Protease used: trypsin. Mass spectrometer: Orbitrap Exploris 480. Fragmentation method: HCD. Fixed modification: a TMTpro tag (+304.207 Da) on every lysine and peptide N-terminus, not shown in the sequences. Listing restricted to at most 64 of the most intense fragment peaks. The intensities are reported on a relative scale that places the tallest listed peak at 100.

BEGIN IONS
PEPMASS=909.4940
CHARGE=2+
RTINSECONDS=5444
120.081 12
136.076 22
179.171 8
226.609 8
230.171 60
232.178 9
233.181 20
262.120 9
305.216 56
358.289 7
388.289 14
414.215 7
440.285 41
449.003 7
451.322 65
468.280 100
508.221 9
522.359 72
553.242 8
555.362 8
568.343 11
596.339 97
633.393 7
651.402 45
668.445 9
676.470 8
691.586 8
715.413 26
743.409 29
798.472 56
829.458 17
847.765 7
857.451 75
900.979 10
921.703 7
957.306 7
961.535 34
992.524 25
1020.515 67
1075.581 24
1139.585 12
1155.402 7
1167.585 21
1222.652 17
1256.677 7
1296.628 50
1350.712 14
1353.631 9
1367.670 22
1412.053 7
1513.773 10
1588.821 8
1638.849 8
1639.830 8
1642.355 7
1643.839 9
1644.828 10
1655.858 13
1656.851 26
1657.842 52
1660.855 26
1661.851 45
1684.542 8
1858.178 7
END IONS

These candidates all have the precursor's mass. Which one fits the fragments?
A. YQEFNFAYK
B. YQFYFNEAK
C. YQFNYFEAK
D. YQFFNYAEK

The answer is C. The b and y ions that match come to 6 for A, 12 for B, 16 for C and 10 for D.

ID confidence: 0.99
Ions assigned: {"immonium F": 120.08, "immonium Y": 136.08, "int(FN)": 262.12, "tag ion": 305.22, "a1": 440.29, "y1": 451.32, "b1": 468.28, "y2": 522.36, "int(QFNY)": 553.24, "a2": 568.34, "b2": 596.34, "y3-H2O": 633.39, "y3": 651.40, "a3": 715.41, "b3": 743.41, "y4": 798.47, "a4": 829.46, "b4": 857.45, "precursor-NH3²⁺": 900.98, "y5": 961.54, "a5": 992.52, "b5": 1020.52, "y6": 1075.58, "a6": 1139.59, "b6": 1167.59, "y7": 1222.65, "b7": 1296.63, "y8": 1350.71, "b8": 1367.67}